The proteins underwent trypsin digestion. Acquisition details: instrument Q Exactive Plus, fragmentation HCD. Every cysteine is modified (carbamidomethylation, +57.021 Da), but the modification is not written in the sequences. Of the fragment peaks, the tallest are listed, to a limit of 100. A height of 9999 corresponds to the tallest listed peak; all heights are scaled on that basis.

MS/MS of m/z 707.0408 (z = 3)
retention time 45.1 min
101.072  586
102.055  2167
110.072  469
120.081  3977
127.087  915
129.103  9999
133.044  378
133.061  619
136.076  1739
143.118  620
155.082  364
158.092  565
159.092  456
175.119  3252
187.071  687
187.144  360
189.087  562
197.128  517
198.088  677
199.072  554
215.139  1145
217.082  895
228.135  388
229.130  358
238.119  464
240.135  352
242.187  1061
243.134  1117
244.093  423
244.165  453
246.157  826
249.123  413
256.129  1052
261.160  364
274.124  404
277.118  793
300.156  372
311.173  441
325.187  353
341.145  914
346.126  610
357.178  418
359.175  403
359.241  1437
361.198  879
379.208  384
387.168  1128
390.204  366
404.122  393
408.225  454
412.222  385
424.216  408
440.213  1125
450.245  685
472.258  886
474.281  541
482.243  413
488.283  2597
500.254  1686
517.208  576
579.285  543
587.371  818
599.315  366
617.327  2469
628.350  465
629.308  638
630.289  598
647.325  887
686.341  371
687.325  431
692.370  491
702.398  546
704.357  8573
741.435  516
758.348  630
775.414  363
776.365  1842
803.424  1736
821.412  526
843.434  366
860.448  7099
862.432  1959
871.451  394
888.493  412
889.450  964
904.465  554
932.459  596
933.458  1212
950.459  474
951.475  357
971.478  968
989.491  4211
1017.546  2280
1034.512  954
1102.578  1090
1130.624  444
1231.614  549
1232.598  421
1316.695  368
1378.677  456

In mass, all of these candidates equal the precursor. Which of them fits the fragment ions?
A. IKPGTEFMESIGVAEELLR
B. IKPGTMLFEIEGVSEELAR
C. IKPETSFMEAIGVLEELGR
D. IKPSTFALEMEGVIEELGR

Selected: B, IKPGTMLFEIEGVSEELAR. Looking at matched b and y ions, we get 4 for A, 19 for B, 4 for C and 2 for D.

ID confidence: 99%
Matched peaks:
ion	m/z
y1	175.119
y2	246.157
y3	359.241
y4	488.283
y5	617.327
y6	704.357
y7	803.424
y8	860.448
y9	989.491
y10	1102.578
y11	1231.614
y12	1378.677
y15++	862.432
b2	242.187
b6	628.350
b7	741.435
b9	1017.546
b10	1130.624
b12	1316.695
y1-NH3	158.092
y2-NH3	229.130
y5-H2O	599.315
y6-H2O	686.341
y6-NH3	687.325
y9-H2O	971.478
internal-PG-CO	127.087
internal-PG	155.082
internal-EG	187.071
internal-SE-CO	189.087
internal-SE-H2O	199.072
internal-EI-CO	215.139
internal-SE	217.082
internal-PGT-H2O	238.119
internal-EI	243.134
internal-FE-CO	249.123
internal-PGT	256.129
internal-LF	261.160
internal-FE	277.118
internal-IEG	300.156
internal-SEE	346.126
internal-PGTM	387.168
internal-LFE	390.204
internal-PGTML	500.254
internal-PGTMLF	647.325
immonium E	102.055
immonium F	120.081